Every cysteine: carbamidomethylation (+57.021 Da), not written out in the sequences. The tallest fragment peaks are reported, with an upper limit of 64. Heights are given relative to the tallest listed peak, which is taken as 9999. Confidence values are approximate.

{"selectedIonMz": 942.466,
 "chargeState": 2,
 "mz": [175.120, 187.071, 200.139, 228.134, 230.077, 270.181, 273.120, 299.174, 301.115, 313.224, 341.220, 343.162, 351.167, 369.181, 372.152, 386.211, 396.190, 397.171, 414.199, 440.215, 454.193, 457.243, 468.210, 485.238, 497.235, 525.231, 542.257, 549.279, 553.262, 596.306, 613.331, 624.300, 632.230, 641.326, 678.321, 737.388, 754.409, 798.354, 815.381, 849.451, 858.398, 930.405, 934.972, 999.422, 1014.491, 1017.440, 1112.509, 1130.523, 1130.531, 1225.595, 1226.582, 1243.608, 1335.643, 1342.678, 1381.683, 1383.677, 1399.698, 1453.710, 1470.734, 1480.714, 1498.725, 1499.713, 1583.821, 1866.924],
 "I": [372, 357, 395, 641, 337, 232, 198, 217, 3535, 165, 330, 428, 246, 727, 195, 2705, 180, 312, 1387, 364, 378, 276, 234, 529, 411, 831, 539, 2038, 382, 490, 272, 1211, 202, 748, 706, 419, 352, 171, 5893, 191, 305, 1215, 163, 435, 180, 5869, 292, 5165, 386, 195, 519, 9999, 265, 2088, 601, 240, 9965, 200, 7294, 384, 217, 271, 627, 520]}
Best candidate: ADNLAGVLISDHEYPNR
Match probability: 0.99
Calculated mass: 1882.9173 Da | Explained intensity: 92% | Cleavages seen: 14 of 16 | Neutral mass: 1882.917 Da | Order not fixed by the main ion series: A1-D2, P15-N16
Fragment ions: 175.120 y1; 386.211 y3; 549.279 y4; 678.321 y5; 815.381 y6; 930.405 y7; 1017.440 y8; 1130.523 y9; 1243.608 y10; 1342.678 y11; 1399.698 y12; 1470.734 y13; 1583.821 y14; 187.071 b2; 301.115 b3; 414.199 b4; 485.238 b5; 542.257 b6; 641.326 b7; 754.409 b8; 1498.725 b14; 798.354 y6-NH3; 999.422 y8-H2O; 1112.509 y9-H2O; 1225.595 y10-H2O; 1226.582 y10-NH3; 1381.683 y12-H2O; 1453.710 y13-NH3; 396.190 b4-H2O; 397.171 b4-NH3; 468.210 b5-NH3; 525.231 b6-NH3; 624.300 b7-NH3; 737.388 b8-NH3; 1480.714 b14-H2O; 273.120 a3; 457.243 a5; 613.331 a7; 200.139 int NL-CO; 228.134 int NL; 230.077 int DN; 270.181 int GVL; 299.174 int NLA; 341.220 int LAGV; 343.162 int DNL

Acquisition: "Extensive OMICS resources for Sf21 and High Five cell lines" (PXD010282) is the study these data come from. The study's record names Spodoptera frugiperda and Trichoplusia ni. Cell pellets lysed by sonication in RapiGest, reduced/alkylated, TCA precipitated, LysC/trypsin digested, HLB desalted, offline high-pH RP fractionation into 10 pooled fractions; nanoLC-MS/MS DDA HCD on Orbitrap Fusion Lumos. Recorded for this sample: strain: High Five; material: cells; extract: tryptic peptides, high pH reversed-phase prefractionated; method: MaxQuant Andromeda peak list, HCD FTMS. Digested with trypsin. Fragment m/z values are singly charged equivalents where a charge could be assigned, and as recorded otherwise.